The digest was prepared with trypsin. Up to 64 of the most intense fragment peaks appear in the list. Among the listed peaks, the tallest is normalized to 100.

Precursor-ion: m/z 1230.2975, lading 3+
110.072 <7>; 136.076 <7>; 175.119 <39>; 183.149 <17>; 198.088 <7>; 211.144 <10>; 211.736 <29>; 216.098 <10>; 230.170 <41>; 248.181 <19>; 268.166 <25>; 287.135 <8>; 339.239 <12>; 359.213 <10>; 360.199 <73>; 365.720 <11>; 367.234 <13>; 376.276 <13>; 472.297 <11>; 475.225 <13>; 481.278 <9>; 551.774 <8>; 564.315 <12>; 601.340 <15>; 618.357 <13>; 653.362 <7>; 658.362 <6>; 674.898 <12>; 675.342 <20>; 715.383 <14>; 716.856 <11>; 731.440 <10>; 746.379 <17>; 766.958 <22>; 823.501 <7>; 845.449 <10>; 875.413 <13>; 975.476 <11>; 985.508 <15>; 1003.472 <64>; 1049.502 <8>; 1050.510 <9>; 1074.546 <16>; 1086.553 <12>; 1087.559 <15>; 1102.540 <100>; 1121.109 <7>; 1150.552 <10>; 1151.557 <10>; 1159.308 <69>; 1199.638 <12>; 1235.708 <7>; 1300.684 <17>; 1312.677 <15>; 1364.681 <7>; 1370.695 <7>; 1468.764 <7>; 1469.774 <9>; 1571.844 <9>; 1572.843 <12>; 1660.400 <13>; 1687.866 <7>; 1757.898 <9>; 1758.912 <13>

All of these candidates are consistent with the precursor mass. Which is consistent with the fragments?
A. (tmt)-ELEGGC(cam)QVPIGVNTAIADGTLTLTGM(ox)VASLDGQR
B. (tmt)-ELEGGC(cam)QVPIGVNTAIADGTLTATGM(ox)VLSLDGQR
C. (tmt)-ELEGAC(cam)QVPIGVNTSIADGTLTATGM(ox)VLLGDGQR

Answer: A, (tmt)-ELEGGC(cam)QVPIGVNTAIADGTLTLTGM(ox)VASLDGQR. Matches (b and y ions) = 19 for A, 15 for B and 7 for C.

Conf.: very high, 99%
Fragment ions:
mz,ion
175.12,y1
183.15,int(PI-CO)
198.09,int(NT-H2O)
211.14,int(PI)
216.10,int(NT)
230.17,tag ion
268.17,int(PIG)
287.14,int(NTA)
359.21,b1
360.20,y3
367.23,int(VPIG)
472.30,b2
475.23,y4
481.28,int(PIGVN)
601.34,b3
658.36,b4
675.34,y6
715.38,b5
746.38,y7
845.45,y8
875.41,b6
975.48,a7
985.51,y10-CH4SO
1003.47,b7
1049.50,y10
1050.51,y10 isotope
1074.55,a8
1086.55,y11-CH4SO
1087.56,y11-CH4SO isotope
1102.54,b8
1150.55,y11
1151.56,y11 isotope
1199.64,y12-CH4SO
1300.68,y13-CH4SO
1312.68,b10
1364.68,y13
1468.76,b12
1469.77,b12 isotope
1571.84,y16-CH4SO
1572.84,y16-CH4SO isotope
1757.90,y18-CH4SO
1758.91,y18-CH4SO isotope